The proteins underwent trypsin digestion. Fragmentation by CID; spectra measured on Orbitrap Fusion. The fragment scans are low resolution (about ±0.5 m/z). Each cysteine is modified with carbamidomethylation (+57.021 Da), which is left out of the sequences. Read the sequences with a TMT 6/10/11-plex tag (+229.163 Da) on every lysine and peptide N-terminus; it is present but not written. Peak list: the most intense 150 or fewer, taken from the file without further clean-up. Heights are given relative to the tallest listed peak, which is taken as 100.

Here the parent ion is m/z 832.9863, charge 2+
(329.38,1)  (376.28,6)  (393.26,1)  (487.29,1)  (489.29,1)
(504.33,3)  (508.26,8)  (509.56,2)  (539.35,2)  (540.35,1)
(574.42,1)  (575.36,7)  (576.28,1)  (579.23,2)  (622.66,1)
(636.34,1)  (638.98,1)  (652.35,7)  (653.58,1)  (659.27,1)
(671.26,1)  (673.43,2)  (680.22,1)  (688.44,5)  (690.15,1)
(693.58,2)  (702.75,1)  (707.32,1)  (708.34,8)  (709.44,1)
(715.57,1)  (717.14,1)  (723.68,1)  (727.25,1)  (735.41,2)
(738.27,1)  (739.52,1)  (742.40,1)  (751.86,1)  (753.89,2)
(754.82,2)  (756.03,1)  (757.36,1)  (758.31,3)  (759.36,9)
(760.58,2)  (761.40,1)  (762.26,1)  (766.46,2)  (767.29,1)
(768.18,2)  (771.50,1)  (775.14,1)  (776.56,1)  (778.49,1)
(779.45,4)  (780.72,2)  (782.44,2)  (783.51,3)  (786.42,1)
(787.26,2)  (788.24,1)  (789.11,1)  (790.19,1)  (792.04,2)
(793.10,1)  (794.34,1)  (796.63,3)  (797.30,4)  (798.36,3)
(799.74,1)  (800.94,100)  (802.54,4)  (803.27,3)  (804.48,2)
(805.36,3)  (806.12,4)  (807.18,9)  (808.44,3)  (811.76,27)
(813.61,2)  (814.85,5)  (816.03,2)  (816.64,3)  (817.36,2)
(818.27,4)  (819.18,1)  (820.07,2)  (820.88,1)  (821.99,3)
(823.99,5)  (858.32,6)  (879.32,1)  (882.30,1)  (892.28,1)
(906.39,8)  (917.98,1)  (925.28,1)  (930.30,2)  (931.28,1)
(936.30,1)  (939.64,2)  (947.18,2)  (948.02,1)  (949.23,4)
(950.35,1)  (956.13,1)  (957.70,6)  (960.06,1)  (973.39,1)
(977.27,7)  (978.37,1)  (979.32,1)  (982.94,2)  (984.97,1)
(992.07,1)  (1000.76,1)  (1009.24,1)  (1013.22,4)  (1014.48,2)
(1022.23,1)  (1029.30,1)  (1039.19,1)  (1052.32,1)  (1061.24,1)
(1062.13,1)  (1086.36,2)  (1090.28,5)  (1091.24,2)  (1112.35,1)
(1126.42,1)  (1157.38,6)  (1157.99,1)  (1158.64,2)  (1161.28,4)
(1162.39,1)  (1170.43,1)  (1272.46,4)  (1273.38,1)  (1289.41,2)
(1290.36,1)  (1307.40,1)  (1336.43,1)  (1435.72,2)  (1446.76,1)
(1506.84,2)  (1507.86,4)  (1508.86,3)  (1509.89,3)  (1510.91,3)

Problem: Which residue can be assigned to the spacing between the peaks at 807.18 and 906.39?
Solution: The match is valine (V): gap 99.21, residue mass 99.07.

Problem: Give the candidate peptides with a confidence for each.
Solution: YDAEVVAIAQK
Conf.: near certain, 99%

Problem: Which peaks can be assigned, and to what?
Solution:
ion	m/z
y(1)	376.28
y(2)	504.33
b(2)	508.26
y(3)	575.36
y(3) M+1	576.28
y(4)	688.44
b(4)	708.34
b(4) M+1	709.44
y(5)	759.36
b(5)	807.18
precursor-H2O²⁺	823.99
y(6)	858.32
b(6)	906.39
y(7)	957.70
b(7)	977.27
b(7) M+1	978.37
b(10)	1289.41
b(10) M+1	1290.36

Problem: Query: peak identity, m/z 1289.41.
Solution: m/z 1289.41 = b(10); the first 10 residues (YDAEVVAIAQ), charge 1+.

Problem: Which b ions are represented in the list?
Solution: b2, b4, b5, b6, b7 and b10.